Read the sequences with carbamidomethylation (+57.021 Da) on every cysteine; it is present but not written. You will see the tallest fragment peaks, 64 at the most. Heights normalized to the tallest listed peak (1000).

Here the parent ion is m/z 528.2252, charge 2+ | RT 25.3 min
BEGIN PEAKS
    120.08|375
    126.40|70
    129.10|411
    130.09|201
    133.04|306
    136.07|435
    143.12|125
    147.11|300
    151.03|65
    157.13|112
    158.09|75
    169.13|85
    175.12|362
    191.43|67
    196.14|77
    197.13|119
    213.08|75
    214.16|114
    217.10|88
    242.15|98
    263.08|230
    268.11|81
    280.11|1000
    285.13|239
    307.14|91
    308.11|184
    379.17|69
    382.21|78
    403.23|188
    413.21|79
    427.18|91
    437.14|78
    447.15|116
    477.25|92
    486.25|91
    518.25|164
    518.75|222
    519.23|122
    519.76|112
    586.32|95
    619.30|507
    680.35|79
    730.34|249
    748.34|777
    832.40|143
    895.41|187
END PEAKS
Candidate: CFETDLDR
How sure: 99%
Modified residues: only the fixed ones
Share of listed intensity explained: 50%
Protein's organism: Caenorhabditis elegans
Stretches of unproven order: L6-D7
Peak labels:
m/z 120.08: F immonium
m/z 133.04: a1
m/z 158.09: y1-17
m/z 175.12: y1
m/z 280.11: a2
m/z 308.11: b2
m/z 403.23: y3
m/z 518.25: y4
m/z 519.23: precursor-18^2+
m/z 619.30: y5
m/z 730.34: y6-18
m/z 748.34: y6
m/z 895.41: y7

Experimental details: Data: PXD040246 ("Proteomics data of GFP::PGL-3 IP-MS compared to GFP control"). The sample material stems from Caenorhabditis elegans. The sample: material: embryos; treatment: heat stress (26 °C); extract: GFP-Trap immunoprecipitation. The protease here was trypsin. The measurements used Orbitrap Exploris 480 as the mass spectrometer and HCD for fragmentation.